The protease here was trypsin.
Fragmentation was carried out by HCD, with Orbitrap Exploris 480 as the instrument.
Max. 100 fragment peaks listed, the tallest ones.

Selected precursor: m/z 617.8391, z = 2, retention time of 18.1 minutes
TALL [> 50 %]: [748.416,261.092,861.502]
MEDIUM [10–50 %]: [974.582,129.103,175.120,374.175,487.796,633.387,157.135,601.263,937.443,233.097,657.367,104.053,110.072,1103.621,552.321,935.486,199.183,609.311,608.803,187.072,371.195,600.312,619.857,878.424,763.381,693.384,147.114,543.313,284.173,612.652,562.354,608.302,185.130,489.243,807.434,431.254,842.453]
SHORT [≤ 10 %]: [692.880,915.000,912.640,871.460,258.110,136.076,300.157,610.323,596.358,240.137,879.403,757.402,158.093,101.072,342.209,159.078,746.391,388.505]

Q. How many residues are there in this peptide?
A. Number of residues: 10.

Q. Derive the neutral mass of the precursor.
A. Using (m/z − 1.00728) × 2, the mass is 1233.664 Da.

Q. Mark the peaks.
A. 175.120 [y1], 562.354 [y4], 633.387 [y5], 748.416 [y6], 861.502 [y7], 431.254 [y7^2], 974.582 [y8], 487.796 [y8^2], 1103.621 [y9], 552.321 [y9^2], 261.092 [b2], 374.175 [b3], 158.093 [y1-NH3], 543.313 [y9-H2O^2], 233.097 [a2], 159.078 [int(DA-CO)], 187.072 [int(DA)], 300.157 [int(IDA)], 104.053 [imm M]

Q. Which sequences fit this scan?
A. MELIDAMKKR
Confidence: firm

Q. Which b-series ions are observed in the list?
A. b2 and b3.